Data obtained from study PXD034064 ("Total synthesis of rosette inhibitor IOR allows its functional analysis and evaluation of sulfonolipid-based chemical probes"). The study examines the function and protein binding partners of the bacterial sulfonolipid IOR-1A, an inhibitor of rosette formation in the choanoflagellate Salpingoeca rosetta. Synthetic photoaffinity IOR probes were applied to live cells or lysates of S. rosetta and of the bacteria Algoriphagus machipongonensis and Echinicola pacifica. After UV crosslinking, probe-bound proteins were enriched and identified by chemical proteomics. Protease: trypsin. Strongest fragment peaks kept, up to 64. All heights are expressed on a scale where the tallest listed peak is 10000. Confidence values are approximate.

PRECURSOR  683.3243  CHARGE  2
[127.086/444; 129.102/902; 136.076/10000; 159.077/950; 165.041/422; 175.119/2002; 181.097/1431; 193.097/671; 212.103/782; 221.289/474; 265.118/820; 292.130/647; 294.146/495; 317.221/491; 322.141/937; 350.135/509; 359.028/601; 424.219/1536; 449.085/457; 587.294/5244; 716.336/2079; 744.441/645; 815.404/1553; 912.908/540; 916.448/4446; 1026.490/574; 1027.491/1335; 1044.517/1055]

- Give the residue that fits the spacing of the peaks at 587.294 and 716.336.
  The observed gap, 129.042, agrees with the residue mass of glutamate (E), 129.043.

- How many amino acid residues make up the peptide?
  11 amino acid residues.

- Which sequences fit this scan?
  TGYQTVEPWER
Confidence: 99%

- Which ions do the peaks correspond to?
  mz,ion
136.076,immonium Y
587.294,y4
916.448,y7
716.336,y5
175.119,y1
815.404,y6
1027.491,y8-NH3
1044.517,y8
159.077,b2
322.141,b3
292.130,internal YQ
294.146,a3

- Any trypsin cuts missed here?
  Zero.

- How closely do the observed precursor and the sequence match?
  Error in ppm: -1.5 (calculated m/z 683.3253).

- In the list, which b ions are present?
  b2 and b3.

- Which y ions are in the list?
  y1, y4, y5, y6, y7 and y8.